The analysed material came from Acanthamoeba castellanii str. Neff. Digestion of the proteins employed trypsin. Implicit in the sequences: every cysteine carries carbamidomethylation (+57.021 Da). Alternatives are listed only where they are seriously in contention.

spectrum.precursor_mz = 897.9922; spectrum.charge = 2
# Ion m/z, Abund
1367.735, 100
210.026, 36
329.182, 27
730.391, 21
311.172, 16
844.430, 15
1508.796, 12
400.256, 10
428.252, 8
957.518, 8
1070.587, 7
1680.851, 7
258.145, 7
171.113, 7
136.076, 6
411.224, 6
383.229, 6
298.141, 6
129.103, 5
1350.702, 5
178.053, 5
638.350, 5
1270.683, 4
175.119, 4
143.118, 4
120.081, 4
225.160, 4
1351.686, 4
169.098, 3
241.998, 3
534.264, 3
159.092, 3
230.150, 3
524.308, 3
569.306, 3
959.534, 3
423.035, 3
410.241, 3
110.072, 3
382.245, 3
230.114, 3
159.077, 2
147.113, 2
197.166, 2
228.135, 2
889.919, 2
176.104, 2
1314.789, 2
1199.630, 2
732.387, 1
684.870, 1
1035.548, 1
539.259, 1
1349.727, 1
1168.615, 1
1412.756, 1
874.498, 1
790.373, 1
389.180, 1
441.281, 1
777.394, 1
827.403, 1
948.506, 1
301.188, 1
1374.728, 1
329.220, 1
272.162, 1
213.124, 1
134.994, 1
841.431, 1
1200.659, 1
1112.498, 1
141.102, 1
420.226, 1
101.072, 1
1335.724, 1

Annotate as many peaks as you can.
- 147.11: y1 +K
- 420.23: y3 +SW
- 534.26: y4 +N
- 730.39: y6 +PV
- 844.43: y7 +N
- 957.52: y8 +L
- 1270.68: y11 +AEI
- 1367.74: y12 +P
- 171.11: b2 +AV
- 272.16: b3 +T
- 329.18: b4 +G
- 428.25: b5 +V
- 129.10: y1-H2O
- 827.40: y7-NH3
- 1349.73: y12-H2O
- 1350.70: y12-NH3
- 311.17: b4-H2O
- 410.24: b5-H2O
- 143.12: a2
- 301.19: a4
- 400.26: a5
- 141.10: internal PA-CO
- 159.08: internal TG
- 169.10: internal PA
- 228.14: internal LN
- 258.15: internal VTG
- 298.14: internal PAE
- 411.22: internal PAEI
- 524.31: internal PAEIL
- 638.35: internal PAEILN
- 159.09: W immonium

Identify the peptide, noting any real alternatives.
AVTGVPAEILNPVNSWK
Confidence in the match: 99%
Next best: n/a

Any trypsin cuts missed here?
The peptide contains none.

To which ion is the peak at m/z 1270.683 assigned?
m/z 1270.683 represents y11, namely the last 11 residues (AEILNPVNSWK), charge 1+.

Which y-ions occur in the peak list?
y1, y3, y4, y6, y7, y8, y11 and y12.

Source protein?
phosphoenolpyruvate carboxykinase (ATP) (ACA1_231010, L8H852), residues 339 to 355.